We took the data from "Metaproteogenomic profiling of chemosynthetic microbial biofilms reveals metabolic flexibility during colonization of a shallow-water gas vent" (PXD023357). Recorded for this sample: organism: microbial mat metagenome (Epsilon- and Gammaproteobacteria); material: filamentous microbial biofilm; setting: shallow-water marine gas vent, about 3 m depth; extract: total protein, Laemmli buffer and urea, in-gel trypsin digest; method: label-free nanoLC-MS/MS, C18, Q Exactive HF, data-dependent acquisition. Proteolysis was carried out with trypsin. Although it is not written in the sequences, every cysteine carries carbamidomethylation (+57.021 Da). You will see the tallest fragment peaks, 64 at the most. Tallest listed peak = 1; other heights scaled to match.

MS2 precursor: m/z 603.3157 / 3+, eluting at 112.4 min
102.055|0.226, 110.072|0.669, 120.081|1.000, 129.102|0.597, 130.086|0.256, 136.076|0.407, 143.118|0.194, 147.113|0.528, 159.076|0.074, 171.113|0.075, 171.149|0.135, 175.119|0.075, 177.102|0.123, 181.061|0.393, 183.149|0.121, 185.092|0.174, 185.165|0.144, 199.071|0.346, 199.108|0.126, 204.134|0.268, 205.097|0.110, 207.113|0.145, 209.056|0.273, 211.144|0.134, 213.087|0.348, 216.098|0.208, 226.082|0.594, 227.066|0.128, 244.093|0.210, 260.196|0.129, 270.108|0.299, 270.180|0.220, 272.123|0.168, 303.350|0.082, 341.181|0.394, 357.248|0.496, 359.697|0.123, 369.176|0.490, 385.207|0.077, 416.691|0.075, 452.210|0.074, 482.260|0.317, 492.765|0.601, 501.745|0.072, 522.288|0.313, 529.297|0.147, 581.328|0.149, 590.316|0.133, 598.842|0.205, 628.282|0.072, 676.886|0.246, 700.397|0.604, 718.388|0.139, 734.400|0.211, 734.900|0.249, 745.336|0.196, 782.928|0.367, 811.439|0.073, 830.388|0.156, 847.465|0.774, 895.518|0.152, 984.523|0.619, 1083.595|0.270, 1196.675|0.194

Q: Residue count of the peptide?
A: 17 residues.

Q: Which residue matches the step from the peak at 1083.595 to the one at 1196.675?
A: Measured gap 113.080 versus residue mass 113.084: a match to leucine or isoleucine (L/I).

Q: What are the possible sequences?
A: ENPDGVIVHFGGQTPLK, probability 99%

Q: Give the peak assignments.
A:
120.081 imm F
847.465 y8
110.072 imm H
984.523 y9
700.397 y7
492.765 y9^2
129.102 y1-18
226.082 b2-18
147.113 y1
357.248 y3
369.176 int. PDGV
782.928 y15^2
213.087 int. PD
482.260 int. PDGVI
522.288 y15^3
270.108 int. PDG
1083.595 y10
130.086 y1-17
734.900 y14^2 isotope
676.886 y13^2
102.055 a1
270.180 int. GVI
734.400 y14^2
244.093 b2
216.098 a2
598.842 y11^2
1196.675 y11
185.092 int. PD-28
272.123 int. DGV
581.328 int. PDGVIV
211.144 int. PL
260.196 y2
227.066 b2-17
199.108 int. TP
177.102 int. FG-28
183.149 int. PL-28
205.097 int. FG
385.207 int. DGVI
171.113 int. TP-28